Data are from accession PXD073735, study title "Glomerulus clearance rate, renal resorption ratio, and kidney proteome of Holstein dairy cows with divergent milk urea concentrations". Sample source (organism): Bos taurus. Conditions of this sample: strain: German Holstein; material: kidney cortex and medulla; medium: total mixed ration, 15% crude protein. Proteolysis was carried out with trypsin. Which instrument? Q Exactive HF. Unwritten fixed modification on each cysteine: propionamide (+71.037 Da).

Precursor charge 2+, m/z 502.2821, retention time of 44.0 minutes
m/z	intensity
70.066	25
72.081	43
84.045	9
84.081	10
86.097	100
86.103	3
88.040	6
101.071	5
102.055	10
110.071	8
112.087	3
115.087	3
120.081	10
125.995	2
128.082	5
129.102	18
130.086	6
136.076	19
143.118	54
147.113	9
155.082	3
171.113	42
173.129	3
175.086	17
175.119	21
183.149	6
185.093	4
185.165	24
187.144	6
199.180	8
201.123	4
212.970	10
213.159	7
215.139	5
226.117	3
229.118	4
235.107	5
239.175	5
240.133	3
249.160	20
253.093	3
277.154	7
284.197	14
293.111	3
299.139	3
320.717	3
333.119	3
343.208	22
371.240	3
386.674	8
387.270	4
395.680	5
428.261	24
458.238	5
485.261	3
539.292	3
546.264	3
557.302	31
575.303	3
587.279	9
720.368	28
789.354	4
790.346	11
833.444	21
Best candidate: AVLYEGPVR
Reliability: 99%
Could also be: none in contention
Modifications: none | Formula: C46H74N12O13 | Monoisotopic mass: 1002.5498 Da | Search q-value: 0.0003 | Source protein: Aspartate dehydrogenase domain-containing protein (ASPDH, A0AAA9RUK0) | Location: 335-343 | Stretches of unproven order: A1-V2, P7-V8
Marked peaks:
70.066	25	Imm-P
72.081	43	Imm-V
84.045	9	Imm-E-H2O
84.081	10	?
86.097	100	Imm-L/I
86.103	3	?
88.040	6	?
101.071	5	?
102.055	10	Imm-E
110.071	8	?
112.087	3	Imm-R-NH3
115.087	3	?
120.081	10	?
125.995	2	?
128.082	5	?
129.102	18	?
130.086	6	?
136.076	19	Imm-Y
143.118	54	a2
147.113	9	?
155.082	3	GP internal
171.113	42	b2
173.129	3	?
175.086	17	?
175.119	21	y1
183.149	6	?
185.093	4	?
185.165	24	VL-CO internal
187.144	6	?
199.180	8	?
201.123	4	?
212.970	10	?
213.159	7	VL internal
215.139	5	?
226.117	3	?
229.118	4	?
235.107	5	?
239.175	5	?
240.133	3	?
249.160	20	LY-CO internal
253.093	3	?
277.154	7	LY internal
284.197	14	b3
293.111	3	YE internal
299.139	3	?
320.717	3	?
333.119	3	?
343.208	22	?
371.240	3	y3
386.674	8	?
387.270	4	?
395.680	5	?
428.261	24	y4
458.238	5	?
485.261	3	?
539.292	3	y5-H2O
546.264	3	?
557.302	31	y5
575.303	3	?
587.279	9	?
720.368	28	y6
789.354	4	?
790.346	11	?
833.444	21	y7